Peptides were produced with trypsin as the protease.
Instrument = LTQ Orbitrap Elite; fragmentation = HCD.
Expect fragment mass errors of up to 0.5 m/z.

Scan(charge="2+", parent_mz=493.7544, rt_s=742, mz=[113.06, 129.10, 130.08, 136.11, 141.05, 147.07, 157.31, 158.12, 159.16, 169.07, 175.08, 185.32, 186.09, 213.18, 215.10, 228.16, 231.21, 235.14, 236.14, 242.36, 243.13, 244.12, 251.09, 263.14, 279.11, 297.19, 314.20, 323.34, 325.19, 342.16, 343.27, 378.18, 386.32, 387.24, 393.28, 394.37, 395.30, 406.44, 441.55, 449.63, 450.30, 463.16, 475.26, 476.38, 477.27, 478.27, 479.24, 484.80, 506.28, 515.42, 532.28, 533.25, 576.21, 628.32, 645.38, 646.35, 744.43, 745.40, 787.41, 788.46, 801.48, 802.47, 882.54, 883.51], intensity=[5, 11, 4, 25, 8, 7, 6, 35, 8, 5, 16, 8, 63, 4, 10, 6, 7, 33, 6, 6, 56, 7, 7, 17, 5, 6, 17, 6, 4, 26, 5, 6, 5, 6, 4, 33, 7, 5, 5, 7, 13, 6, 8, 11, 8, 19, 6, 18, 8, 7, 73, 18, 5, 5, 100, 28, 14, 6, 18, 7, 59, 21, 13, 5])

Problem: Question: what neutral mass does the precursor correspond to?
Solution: 985.494 Da, i.e. (m/z − 1.00728) × 2.

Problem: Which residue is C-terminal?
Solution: Arginine (R).

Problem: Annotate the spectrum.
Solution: y1 at 175.08, y4 at 475.26, y5 at 532.28, y6 at 645.38, y6++ at 323.34, y7 at 744.43, y8 at 801.48, b2 at 186.09, b3 at 243.13, b4 at 342.16, y3-NH3 at 387.24, y6-NH3 at 628.32, b2-NH3 at 169.07, b4-NH3 at 325.19, a2 at 158.12, a3 at 215.10, a4 at 314.20, parent-H2O++ at 484.80, y5 isotope at 533.25, y6 isotope at 646.35, y7 isotope at 745.40, y8 isotope at 802.47

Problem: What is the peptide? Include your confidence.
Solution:
- NAGVLGANDR, 0.99

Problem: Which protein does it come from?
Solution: cellulase (Ccel_2017, B8I3M0, Ruminiclostridium cellulolyticum), residues 59 to 68.